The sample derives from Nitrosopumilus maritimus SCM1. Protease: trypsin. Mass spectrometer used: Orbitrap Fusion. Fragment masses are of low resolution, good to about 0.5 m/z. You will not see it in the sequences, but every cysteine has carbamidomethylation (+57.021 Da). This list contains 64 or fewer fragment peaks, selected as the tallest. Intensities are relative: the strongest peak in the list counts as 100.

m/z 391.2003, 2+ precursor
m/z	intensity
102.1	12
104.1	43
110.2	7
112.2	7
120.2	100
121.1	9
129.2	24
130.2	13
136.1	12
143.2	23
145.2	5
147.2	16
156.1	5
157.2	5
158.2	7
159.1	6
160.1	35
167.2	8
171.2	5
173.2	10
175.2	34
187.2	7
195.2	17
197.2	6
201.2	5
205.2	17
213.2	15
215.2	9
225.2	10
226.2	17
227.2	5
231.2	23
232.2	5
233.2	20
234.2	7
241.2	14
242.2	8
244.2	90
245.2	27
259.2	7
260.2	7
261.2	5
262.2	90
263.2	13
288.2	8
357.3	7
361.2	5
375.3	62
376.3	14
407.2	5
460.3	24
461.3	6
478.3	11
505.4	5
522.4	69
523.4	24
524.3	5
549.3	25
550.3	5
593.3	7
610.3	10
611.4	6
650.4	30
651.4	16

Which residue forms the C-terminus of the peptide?
It is lysine (K).

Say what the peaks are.
147.2 [y1 +K] | 244.2 [y2 +P] | 478.3 [y4 +SF] | 549.3 [y5 +A] | 650.4 [y6 +T] | 233.2 [b2 +MT] | 129.2 [y1-H2O] | 226.2 [y2-H2O] | 460.3 [y4-H2O] | 215.2 [b2-H2O] | 205.2 [a2] | 120.2 [Imm-F] | 550.3 [y5 isotope] | 651.4 [y6 isotope]

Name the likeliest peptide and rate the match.
MTASFPK
Match probability: 99%
Not ruled out: none close

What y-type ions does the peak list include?
y1, y2, y4, y5 and y6.